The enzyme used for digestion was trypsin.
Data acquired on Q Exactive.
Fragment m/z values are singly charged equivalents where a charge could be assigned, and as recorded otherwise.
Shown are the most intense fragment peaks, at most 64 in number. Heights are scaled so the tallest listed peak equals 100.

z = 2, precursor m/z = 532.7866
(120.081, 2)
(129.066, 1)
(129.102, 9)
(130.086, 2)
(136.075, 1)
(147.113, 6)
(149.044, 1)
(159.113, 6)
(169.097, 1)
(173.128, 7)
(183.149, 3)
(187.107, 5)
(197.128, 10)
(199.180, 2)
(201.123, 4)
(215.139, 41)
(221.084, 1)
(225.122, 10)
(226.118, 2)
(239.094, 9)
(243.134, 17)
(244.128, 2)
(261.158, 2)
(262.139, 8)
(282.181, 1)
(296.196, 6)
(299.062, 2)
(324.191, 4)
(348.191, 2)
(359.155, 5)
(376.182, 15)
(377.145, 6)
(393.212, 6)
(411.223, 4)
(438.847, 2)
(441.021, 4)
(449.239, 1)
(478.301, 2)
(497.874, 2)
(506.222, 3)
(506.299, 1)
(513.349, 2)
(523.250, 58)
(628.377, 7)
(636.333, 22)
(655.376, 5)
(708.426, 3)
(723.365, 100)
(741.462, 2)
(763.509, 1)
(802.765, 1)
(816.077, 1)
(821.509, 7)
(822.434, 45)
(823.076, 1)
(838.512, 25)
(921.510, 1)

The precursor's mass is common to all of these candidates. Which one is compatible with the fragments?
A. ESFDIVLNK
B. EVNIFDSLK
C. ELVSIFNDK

C

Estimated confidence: near certain
Matched peaks:
120.081,imm(F)
129.102,y1-H2O
130.086,y1-NH3
147.113,y1
159.113,internal-VS-CO
169.097,internal-VS-H2O
173.128,internal-SI-CO
187.107,internal-VS
201.123,internal-SI
215.139,a2
225.122,b2-H2O
243.134,b2
244.128,y2-H2O
261.158,internal-IF
262.139,y2
324.191,b3-H2O
348.191,internal-SIF
359.155,y3-NH3
376.182,y3
377.145,internal-FND
411.223,b4-H2O
506.222,y4-NH3
523.250,y4
636.333,y5
723.365,y6
822.434,y7